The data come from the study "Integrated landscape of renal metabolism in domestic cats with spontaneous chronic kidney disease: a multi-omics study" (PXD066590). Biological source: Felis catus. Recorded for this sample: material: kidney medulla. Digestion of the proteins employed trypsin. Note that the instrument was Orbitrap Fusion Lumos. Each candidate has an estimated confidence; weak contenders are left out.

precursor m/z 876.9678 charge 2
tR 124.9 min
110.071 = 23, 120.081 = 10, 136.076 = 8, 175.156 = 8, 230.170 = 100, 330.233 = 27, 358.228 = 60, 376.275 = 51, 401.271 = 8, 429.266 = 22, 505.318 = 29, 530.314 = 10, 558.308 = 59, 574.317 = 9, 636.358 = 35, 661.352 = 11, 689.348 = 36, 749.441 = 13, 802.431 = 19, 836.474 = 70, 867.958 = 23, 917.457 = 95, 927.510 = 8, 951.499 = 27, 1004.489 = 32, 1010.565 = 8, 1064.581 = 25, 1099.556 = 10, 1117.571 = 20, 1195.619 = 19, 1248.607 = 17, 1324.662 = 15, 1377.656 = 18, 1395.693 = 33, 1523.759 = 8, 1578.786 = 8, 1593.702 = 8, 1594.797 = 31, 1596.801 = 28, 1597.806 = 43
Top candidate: (tmt)-QAEMLDSLMEK(tmt)
Confidence in the match: 99%
Modifications: a TMT 6/10/11-plex tag on the N-terminus and a TMT 6/10/11-plex tag on K11
Theoretical neutral mass: 1751.9203 Da
Mass error: +0.4 ppm
Backbone bonds with an ion: 10 of 10
Organism: Felis catus
What each peak is:
- 230.170: intact tag
- 917.457: b6
- 836.474: y5
- 358.228: b1
- 558.308: b3
- 376.275: y1
- 689.348: b4
- 636.358: y3
- 1395.693: y10
- 1004.489: b7
- 505.318: y2
- 330.233: a1
- 951.499: y6
- 1064.581: y7
- 867.958: precursor-H2O(2+)
- 429.266: b2
- 1117.571: b8
- 1195.619: y8
- 802.431: b5
- 1377.656: b10
- 1248.607: b9
- 1324.662: y9
- 749.441: y4
- 661.352: a4
- 1099.556: b8-H2O
- 530.314: a3
- 401.271: a2